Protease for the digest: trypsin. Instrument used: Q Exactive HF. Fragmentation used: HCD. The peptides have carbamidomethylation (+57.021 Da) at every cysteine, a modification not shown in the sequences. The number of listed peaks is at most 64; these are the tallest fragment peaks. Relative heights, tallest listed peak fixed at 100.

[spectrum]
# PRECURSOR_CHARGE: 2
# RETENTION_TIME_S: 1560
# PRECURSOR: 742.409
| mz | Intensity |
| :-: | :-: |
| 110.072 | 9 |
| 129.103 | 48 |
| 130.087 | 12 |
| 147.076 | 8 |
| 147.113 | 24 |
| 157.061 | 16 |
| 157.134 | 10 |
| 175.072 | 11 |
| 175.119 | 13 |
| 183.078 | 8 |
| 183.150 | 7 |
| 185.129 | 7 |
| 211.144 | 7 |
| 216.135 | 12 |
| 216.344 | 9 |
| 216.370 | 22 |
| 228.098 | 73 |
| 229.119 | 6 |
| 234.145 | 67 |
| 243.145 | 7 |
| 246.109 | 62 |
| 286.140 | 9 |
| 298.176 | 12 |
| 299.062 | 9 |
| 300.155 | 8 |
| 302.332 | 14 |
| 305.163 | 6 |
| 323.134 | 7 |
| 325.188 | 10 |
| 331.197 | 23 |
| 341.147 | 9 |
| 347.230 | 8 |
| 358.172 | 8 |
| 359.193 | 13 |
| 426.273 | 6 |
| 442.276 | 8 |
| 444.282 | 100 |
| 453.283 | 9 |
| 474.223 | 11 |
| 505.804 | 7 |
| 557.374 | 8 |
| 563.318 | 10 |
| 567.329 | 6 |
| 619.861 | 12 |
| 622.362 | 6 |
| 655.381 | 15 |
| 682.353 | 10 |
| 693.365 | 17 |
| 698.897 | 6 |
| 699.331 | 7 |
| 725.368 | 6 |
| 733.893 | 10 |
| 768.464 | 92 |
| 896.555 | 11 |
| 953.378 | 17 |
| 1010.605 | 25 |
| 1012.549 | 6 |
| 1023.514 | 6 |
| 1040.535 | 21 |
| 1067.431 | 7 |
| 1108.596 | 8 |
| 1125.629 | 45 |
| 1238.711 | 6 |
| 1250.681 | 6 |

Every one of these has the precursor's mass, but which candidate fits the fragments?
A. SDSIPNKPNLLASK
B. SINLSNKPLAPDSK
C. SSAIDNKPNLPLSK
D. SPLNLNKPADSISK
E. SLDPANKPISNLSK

(C)
Totals of matched b and y ions: 4 for A, 4 for B, 20 for C, 7 for D and 5 for E.

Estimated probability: 0.99
Explained peaks: y4 at 444.282, y7 at 768.464, b3-H2O at 228.098, y2 at 234.145, b3 at 246.109, y1-H2O at 129.103, y10 at 1125.629, y9 at 1010.605, y1 at 147.113, a4 at 331.197, b10 at 1040.535, b2-H2O at 157.061, y12²⁺ at 655.381, b4 at 359.193, y1-NH3 at 130.087, y2-H2O at 216.135, y11²⁺ at 619.861, int. PLS at 298.176, b5 at 474.223, y8 at 896.555, b2 at 175.072, prec-NH3²⁺ at 733.893, int. PNL at 325.188, int. AI-CO at 157.134, y10²⁺ at 563.318, int. KPNL at 453.283, y10-NH3 at 1108.596, a2 at 147.076, int. DNK at 358.172, int. AID at 300.155, y3 at 347.230, b7-NH3 at 699.331, int. LP-CO at 183.150, int. AI at 185.129, y9²⁺ at 505.804, int. LP at 211.144, int. NK at 243.145, y4-H2O at 426.273, b10-NH3 at 1023.514, y11 at 1238.711, y13²⁺ at 698.897, int. ID at 229.119, a10 at 1012.549, b12 at 1250.681